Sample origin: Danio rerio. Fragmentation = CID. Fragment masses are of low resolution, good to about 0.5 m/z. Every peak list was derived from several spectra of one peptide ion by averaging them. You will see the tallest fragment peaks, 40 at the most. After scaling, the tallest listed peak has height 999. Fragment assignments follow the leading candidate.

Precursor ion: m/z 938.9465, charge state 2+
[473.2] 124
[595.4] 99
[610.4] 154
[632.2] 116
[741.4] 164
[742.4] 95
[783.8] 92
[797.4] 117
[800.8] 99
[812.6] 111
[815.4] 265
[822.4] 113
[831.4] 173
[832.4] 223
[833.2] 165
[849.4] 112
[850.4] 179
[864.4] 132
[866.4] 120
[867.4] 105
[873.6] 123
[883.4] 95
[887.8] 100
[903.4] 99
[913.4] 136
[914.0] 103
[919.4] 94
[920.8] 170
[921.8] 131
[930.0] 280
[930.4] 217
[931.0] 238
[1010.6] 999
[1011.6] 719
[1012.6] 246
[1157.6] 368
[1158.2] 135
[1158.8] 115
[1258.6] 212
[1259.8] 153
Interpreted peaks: 473.2 (y5), 610.4 (y6), 741.4 (y7), 742.4 (y7 M+1), 831.4 (y16++), 849.4 (b8-H2O), 850.4 (b8-NH3), 913.4 (y9), 930.0 (p-H2O++), 1010.6 (y10), 1011.6 (y10 M+1), 1157.6 (y11), 1258.6 (y12)
Candidates, best first:
- SQSSNDTFPTAMHIAAAK (99%)
PTMs: none; Molecular formula: C79H125N23O28S; Explained intensity: 50%; Cleavages seen: 8 of 17; From protein: Fumarate hydratase, mitochondrial (fh, Q7SX99); Location: 183-200; Species: Danio rerio; Order not fixed by the main ion series: S1-Q2, S3-D6, T10-A11, I14-K18